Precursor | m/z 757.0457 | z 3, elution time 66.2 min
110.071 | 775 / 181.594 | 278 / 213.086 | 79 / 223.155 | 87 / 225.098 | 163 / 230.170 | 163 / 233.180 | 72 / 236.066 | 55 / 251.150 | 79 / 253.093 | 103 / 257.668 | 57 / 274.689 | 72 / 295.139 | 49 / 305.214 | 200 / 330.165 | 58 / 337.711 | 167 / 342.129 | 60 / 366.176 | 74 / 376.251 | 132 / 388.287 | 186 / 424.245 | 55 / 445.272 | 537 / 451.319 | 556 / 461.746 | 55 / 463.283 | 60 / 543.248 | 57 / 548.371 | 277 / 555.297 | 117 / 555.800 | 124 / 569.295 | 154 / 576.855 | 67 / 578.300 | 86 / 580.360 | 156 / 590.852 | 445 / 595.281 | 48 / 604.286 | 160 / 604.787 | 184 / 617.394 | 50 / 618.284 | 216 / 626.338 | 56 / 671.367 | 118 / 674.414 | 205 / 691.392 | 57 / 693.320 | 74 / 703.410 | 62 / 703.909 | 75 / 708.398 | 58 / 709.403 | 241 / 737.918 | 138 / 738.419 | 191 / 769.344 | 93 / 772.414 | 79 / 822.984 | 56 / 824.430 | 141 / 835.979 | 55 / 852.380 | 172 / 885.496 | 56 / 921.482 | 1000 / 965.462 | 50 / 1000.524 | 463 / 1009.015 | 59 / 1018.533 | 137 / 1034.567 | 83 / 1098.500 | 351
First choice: (tmtpro)-AS(ph)PETLDHLPDEEK(tmtpro)
Estimated probability: 0.99
Mods: a TMTpro tag on the N-terminus, phosphorylation on S2 and a TMTpro tag on K14
Calculated monoisotopic mass: 2268.1172 Da
Error: -0.9 ppm
Explained intensity: 62%
Bonds covered: 10 of 13
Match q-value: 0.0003
Measured neutral mass: 2268.115 Da
Fragment assignments: 110.071 imm(H), 213.086 int(PD), 223.155 int(HL-CO), 225.098 int(DH-CO), 251.150 int(HL), 253.093 int(DH), 305.214 intact tag, 330.165 int(TLD), 342.129 int(PDE), 366.176 int(LDH), 376.251 b1, 445.272 b2-H3PO4, 451.319 y1, 543.248 b2, 569.295 b8-H3PO4++, 580.360 y2, 618.284 b8++, 671.367 b4-H3PO4, 691.392 y3-H2O, 693.320 int(PETLDH), 709.403 y3, 769.344 b4, 772.414 b5-H3PO4, 824.430 y4, 852.380 b5-H2O, 885.496 b6-H3PO4, 921.482 y5, 965.462 b6-H2O, 1000.524 b7-H3PO4, 1034.567 y6, 1098.500 b7

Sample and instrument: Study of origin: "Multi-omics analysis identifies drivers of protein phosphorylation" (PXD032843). Source organism: Mus musculus. Sample details: strain: Collaborative Cross strains (mixed in multiplex); material: heart; treatment: fasted 6 hours; extract: Fe-NTA phosphopeptide enrichment; multiplexed samples: male and female mice of 58 Collaborative Cross strains plus pooled reference. Digested with trypsin. The technique used to fragment the peptides was HCD.